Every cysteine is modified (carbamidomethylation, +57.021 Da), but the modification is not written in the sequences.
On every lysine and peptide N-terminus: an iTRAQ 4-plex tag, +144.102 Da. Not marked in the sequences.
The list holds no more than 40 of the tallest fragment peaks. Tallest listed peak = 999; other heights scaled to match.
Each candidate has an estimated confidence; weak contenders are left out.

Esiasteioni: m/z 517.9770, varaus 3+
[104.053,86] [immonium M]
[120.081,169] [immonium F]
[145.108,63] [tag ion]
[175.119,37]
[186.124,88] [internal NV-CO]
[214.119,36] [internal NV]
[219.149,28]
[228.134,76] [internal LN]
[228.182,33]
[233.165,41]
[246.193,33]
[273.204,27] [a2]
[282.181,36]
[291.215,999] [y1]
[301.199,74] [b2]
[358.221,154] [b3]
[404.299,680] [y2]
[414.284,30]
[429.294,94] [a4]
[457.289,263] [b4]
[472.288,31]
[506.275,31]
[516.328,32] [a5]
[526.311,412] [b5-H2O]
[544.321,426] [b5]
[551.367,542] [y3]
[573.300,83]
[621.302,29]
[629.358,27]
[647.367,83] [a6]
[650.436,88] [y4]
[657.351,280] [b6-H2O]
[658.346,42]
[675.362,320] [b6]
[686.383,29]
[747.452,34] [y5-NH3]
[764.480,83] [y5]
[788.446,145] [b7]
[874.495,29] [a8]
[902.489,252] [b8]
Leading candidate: GVGVSMLNVFLK, probability 99%
PTMs: only the fixed ones; Chemical formula: C66[13C]6H122N16[15N]2O17S; Calculated monoisotopic mass: 1550.9098 Da; Precursor error: -0.4 ppm; Share of listed intensity explained: 92%; Cleavages seen: 10 of 11; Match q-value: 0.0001; From protein: Cytochrome c oxidase subunit 6A1, mitochondrial (Cox6a1, P43024); Organism: Mus musculus; Measured neutral mass: 1550.909 Da

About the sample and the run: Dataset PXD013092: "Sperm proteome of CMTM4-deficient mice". In terms of species, the sample is from Mus musculus. Conditions of this sample: material: sperm; itraq mix: Cmtm4 knockout and wild type. enzyme=trypsin. The experiment used Q Exactive as its mass spectrometer.